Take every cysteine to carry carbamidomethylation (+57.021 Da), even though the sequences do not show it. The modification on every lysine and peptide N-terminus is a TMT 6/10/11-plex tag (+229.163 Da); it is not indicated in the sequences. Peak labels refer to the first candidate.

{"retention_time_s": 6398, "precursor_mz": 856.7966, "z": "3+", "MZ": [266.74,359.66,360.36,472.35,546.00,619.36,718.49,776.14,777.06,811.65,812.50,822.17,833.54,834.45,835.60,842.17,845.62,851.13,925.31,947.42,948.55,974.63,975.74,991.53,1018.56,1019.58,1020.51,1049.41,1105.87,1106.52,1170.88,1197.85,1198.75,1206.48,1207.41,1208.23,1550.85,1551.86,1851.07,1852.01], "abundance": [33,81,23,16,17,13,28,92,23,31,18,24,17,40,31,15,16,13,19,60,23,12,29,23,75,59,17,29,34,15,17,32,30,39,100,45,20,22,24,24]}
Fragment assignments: 266.74 y_2 2+ +KR | 718.49 y_4 +GE | 359.66 y_4 2+ | 833.54 y_5 +D | 991.53 y_7 +SA | 546.00 y_8 2+ +V | 1550.85 y_12 | 776.14 y_12 2+ | 811.65 y_13 2+ +A | 925.31 y_15 2+ +NL | 975.74 y_16 2+ +T | 1049.41 y_17 2+ +F | 1105.87 y_18 2+ +I | 472.35 b_2 +EI | 619.36 b_3 +F | 834.45 b_5 +TN | 947.42 b_6 +L | 1018.56 b_7 +A | 1851.07 b_15 | 1197.85 b_18 2+ +GEK | 974.63 y_7-NH3 | 851.13 precursor-H2O 3+ | 948.55 b_6 M+1 | 1019.58 b_7 M+1 | 1551.86 y_12 M+1 | 1852.01 b_15 M+1
Top hit: EIFTNLAPFSEVSADGEKR (very high)
PTMs: only the fixed ones
Theoretical neutral mass: 2567.3637 Da
Explained intensity: 68%
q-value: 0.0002
Order taken from the database: P8-E11, S13-A14, G16-E17

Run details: In terms of species, the sample is from Homo sapiens. Sample details: material: GFP-trap pulldown from cultured cells; treatment: GFP-trap pull-down; method: TMT 10plex, high-pH fractionated, SPS-MS3, Proteome Discoverer result file. Enzyme used for proteolysis: trypsin. Fragmentation type: CID. Fragment masses are of low resolution, good to about 0.5 m/z.